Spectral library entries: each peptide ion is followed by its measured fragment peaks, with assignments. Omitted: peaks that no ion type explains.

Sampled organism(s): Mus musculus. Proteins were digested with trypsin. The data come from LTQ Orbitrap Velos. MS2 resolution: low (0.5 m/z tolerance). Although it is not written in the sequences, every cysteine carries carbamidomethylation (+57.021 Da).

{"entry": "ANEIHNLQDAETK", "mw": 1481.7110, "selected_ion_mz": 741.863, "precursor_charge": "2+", "peak_list": [[248.01, 17, "y2"], [297.96, 7, "b3-NH3"], [314.96, 20, "b3"], [359.09, 5, "y3-H2O"], [411.07, 6, "b4-NH3"], [428.06, 8, "b4"], [448.11, 39, "y4"], [449.12, 8, "y4 M+1"], [528.27, 43, "y9²⁺"], [537.15, 13, "a5"], [563.11, 20, "y5"], [565.14, 31, "b5"], [566.15, 9, "b5 M+1"], [584.83, 37, "y10²⁺"], [649.35, 21, "y11²⁺"], [674.18, 6, "y6-NH3"], [679.14, 22, "b6"], [680.26, 7, "b6 M+1"], [691.13, 25, "y6"], [692.21, 6, "y6 M+1"], [697.27, 12, "y12-H2O²⁺"], [706.46, 13, "y12²⁺"], [732.92, 58, "precursor-H2O²⁺"], [775.21, 5, "b7-NH3"], [792.23, 21, "b7"], [793.22, 8, "b7 M+1"], [804.20, 29, "y7"], [805.29, 10, "y7 M+1"], [903.18, 4, "b8-NH3"], [918.21, 73, "y8"], [919.22, 29, "y8 M+1"], [1018.19, 7, "b9-NH3"], [1035.22, 50, "b9"], [1036.22, 23, "b9 M+1"], [1055.21, 100, "y9"], [1056.25, 48, "y9 M+1"], [1106.28, 9, "b10"], [1107.27, 7, "b10 M+1"], [1168.31, 13, "y10"], [1169.31, 7, "y10 M+1"], [1218.32, 6, "b11-NH3"], [1235.26, 40, "b11"], [1236.25, 22, "b11 M+1"], [1318.31, 5, "b12-H2O"], [1336.35, 7, "b12"], [1337.31, 6, "b12 M+1"]]}
Match confidence: very high

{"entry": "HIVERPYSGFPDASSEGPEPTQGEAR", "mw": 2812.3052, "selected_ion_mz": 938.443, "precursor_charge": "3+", "peak_list": [[432.19, 5, "y4"], [492.76, 5, "y9²⁺"], [520.40, 5, "b9²⁺"], [521.15, 6, "y10²⁺"], [593.84, 15, "b10²⁺"], [635.23, 6, "b5"], [700.00, 24, "b12²⁺ or y14-NH3²⁺"], [735.48, 18, "b13²⁺"], [758.27, 45, "y7"], [759.27, 20, "y7 M+1"], [769.88, 5, "b14-H2O²⁺"], [778.94, 23, "b14²⁺ or y22³⁺"], [805.33, 5, "y16-H2O²⁺"], [813.39, 9, "b15-H2O²⁺"], [814.35, 36, "y16²⁺"], [822.42, 13, "b15²⁺"], [877.92, 22, "b16-H2O²⁺"], [886.99, 61, "b16²⁺"], [915.50, 59, "b17²⁺"], [984.32, 37, "y9"], [985.32, 16, "y9 M+1"], [1019.40, 6, "b19-H2O²⁺"], [1028.54, 44, "b19²⁺"], [1041.32, 51, "y10"], [1042.31, 26, "y10 M+1"], [1090.00, 6, "y21²⁺"], [1168.16, 9, "y22²⁺"], [1170.29, 11, "y11"], [1186.37, 26, "b10"], [1187.39, 18, "b10 M+1"], [1191.62, 9, "b22²⁺"], [1232.81, 15, "y23²⁺"], [1273.09, 9, "y24-H2O²⁺"], [1282.13, 100, "y24²⁺"], [1320.15, 7, "b25²⁺"], [1338.74, 11, "y25²⁺"], [1344.49, 9, "y13"], [1415.40, 9, "y14"], [1416.51, 7, "y14 M+1"]]}
Match confidence: very high

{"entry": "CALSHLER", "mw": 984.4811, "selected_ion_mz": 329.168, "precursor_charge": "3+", "peak_list": [[175.06, 2, "y1"], [203.95, 7, "a2"], [231.93, 8, "b2"], [276.11, 13, "b5-H2O²⁺ or y7³⁺"], [277.60, 9, "y4²⁺"], [285.12, 14, "b5²⁺"], [304.03, 8, "y2"], [321.19, 29, "y5²⁺"], [323.15, 82, "precursor-H2O³⁺"], [345.04, 4, "b3"], [377.73, 100, "y6²⁺"], [413.28, 33, "y7²⁺"], [417.15, 17, "y3"], [418.17, 4, "y3 M+1"]]}
Match confidence: very high